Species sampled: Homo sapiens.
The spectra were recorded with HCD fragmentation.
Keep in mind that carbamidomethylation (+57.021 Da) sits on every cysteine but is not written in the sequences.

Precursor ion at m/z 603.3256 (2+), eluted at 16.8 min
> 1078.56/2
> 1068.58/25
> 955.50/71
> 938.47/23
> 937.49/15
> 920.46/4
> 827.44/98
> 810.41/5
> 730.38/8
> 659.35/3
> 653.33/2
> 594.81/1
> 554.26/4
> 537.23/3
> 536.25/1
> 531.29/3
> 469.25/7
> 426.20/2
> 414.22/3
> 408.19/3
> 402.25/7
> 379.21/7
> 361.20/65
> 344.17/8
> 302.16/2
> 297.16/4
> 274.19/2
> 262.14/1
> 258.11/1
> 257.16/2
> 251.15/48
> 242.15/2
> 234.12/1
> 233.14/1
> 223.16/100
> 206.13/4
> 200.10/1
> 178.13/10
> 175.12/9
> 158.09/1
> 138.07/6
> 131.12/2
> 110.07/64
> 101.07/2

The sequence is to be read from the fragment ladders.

The precursor appears at m/z 603.3256 with charge 2+; its neutral mass is 1204.637 Da.

With water plus a proton (19.018) as the starting point, the y ladder from the C-terminus reads:
y1 175.12: +156.10 = R
y2 274.19: +99.07 = V
y3 402.25: +128.06 = Q
y4 531.29: +129.04 = E
y5 659.35: +128.06 = Q
y6 730.38: +71.03 = A
y7 827.44: +97.06 = P
y8 955.50: +128.06 = Q
y9 1068.58: +113.08 = L/I
From the last y ion to the whole peptide (MH+): 137.06 = H

The b ions, taken from the N-terminus, build up from a proton (1.007):
b2 251.15: +250.14 = perhaps H + L/I (order unknown)
b3 379.21: +128.06 = Q

The sequence assigned to this spectrum is HIQPAQEQVR, and its computed mass is 1204.631 Da. These steps cannot tell L from I.

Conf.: 0.99
Assignments: 101.07 Q immonium; 110.07 H immonium; 158.09 y1-NH3; 175.12 y1; 200.10 internal AQ; 223.16 a2; 233.14 b2-H2O; 242.15 internal IQ; 251.15 b2; 257.16 y2-NH3; 258.11 internal QE; 274.19 y2; 297.16 internal QPA; 361.20 b3-H2O; 379.21 b3; 402.25 y3; 414.22 y7++; 426.20 internal PAQE; 469.25 y8-H2O++; 531.29 y4; 554.26 internal PAQEQ; 594.81 precursor-NH3++; 653.33 internal PAQEQV; 659.35 y5; 730.38 y6; 810.41 y7-NH3; 827.44 y7; 937.49 y8-H2O; 938.47 y8-NH3; 955.50 y8; 1068.58 y9